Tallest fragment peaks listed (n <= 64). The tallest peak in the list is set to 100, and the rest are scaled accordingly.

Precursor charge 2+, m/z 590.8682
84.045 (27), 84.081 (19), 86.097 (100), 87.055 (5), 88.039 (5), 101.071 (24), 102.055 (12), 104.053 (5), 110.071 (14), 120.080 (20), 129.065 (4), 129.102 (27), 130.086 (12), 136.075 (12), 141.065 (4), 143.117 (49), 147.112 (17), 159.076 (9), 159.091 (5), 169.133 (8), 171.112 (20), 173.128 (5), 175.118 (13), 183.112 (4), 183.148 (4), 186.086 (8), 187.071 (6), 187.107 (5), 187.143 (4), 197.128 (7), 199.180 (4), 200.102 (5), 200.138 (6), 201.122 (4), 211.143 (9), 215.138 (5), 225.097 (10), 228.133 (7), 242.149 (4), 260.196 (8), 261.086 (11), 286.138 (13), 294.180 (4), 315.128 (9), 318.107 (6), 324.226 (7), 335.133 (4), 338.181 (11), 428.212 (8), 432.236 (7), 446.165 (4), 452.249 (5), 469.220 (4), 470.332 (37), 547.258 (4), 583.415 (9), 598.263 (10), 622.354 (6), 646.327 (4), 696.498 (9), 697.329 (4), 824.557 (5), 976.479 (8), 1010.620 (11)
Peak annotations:
86.097,imm L/I
143.117,a2
470.332,y4
84.045,imm Q-NH3
129.102,y1-H2O
101.071,imm Q
171.112,b2
84.081,imm K-NH3
147.112,y1
286.138,b3
130.086,y1-NH3
1010.620,y9
315.128,internal-DAQ
583.415,y5
159.076,internal-DA-CO
211.143,internal-LP
696.498,y6
260.196,y2
428.212,internal-DAQL
324.226,internal-LLP
187.071,internal-DA
200.102,internal-AQ
88.039,imm D
824.557,y7
183.148,internal-LP-CO
242.149,internal-QL
Best candidate: AVDAQLLPLIK
How sure: 0.99
Next best: none close
PTMs: none; Chemical formula: C55H97N13O15; Measured neutral mass: 1179.722 Da; Residues whose order the peaks leave open: A1-V2, P8-L9
Looks chimeric with: SHLMEVQLNGGTISDKVDWAR (4+), giving y1 175.118, b2 225.097, b3 338.181, y3 432.236, b4 469.220, y4 547.258, b5 598.263, y5 646.327, b6 697.329, y8 976.479

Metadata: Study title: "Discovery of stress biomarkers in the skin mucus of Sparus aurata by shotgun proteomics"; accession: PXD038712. The sample material stems from Sparus aurata. Sample details: material: skin mucus; treatment: hypoxia. Digestion of the proteins employed trypsin. Acquired on Q Exactive.